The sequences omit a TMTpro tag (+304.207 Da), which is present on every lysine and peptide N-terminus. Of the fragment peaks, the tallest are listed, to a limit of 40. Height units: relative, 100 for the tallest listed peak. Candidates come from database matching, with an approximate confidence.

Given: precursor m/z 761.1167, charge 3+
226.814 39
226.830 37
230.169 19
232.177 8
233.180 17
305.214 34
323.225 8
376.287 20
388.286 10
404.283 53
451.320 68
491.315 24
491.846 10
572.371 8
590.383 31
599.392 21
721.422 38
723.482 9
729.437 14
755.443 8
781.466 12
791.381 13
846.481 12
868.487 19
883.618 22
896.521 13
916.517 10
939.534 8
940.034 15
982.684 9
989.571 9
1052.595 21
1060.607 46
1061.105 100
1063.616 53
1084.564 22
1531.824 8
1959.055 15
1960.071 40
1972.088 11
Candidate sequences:
- VSVMFTDNTVKK (prob. 99%)
Modified residues: only the fixed ones
Calculated monoisotopic mass: 2280.3333 Da
Precursor error: -2.2 ppm
Bonds covered: 9 of 11
Taxon: Bdellovibrio bacteriovorus
Assigned peaks:
mz,ion
305.214,intact tag
376.287,a1+
404.283,b1+
451.320,y1+
491.315,b2+
491.846,y3++
572.371,b3-H2O+
590.383,b3+
599.392,y5++
721.422,b4+
755.443,p-NH3+++
846.481,y9++
868.487,b5+
883.618,y2+
939.534,y11++
940.034,y11++ M+1
982.684,y3+
1084.564,b7+

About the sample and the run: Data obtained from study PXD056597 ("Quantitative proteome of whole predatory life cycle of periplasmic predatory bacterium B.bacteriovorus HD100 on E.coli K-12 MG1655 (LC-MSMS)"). Sample species: Bdellovibrio bacteriovorus HD100. Recorded for this sample: strain: HD100 and K-12 MG1655; material: cell pellet; genotype: wild type; medium: Ca/HEPES buffer. Peptides were produced with trypsin as the protease. Note that the instrument was Orbitrap Fusion Lumos.